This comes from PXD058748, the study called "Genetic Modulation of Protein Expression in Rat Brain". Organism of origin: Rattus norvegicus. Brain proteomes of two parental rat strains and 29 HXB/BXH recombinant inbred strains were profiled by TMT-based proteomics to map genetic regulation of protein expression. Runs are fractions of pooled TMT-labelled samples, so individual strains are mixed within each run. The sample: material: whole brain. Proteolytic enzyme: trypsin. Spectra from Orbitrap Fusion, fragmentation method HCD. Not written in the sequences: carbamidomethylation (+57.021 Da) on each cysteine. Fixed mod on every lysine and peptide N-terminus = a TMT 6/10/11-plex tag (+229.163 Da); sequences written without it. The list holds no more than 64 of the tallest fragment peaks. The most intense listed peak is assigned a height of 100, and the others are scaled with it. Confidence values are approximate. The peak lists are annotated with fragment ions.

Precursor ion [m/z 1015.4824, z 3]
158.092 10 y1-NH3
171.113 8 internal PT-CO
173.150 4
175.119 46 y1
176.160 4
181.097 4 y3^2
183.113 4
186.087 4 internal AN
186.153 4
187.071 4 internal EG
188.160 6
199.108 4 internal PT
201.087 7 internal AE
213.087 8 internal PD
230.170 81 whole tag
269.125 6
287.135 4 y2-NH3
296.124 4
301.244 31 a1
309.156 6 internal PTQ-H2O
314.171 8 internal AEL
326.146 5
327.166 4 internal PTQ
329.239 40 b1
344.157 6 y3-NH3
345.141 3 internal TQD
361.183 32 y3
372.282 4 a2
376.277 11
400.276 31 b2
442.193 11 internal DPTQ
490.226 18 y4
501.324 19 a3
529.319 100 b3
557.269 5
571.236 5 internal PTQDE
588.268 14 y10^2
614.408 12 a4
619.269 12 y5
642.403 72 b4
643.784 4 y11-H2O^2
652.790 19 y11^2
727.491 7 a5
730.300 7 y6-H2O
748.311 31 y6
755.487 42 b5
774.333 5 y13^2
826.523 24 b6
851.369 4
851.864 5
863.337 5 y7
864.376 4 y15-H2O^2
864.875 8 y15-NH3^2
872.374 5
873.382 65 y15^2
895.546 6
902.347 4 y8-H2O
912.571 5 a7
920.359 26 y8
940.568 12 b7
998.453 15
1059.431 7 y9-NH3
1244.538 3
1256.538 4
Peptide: VAELLANM[+15.9949]PDPTQDEVRGDEEEGER, 99%
Chemical formula: C122[13C]4H203N34[15N]O50S
Monoisotopic mass: 3043.4243 Da
Precursor error: +0.3 ppm
Bond coverage: 18 of 24
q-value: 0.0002
Measured neutral mass: 3043.425 Da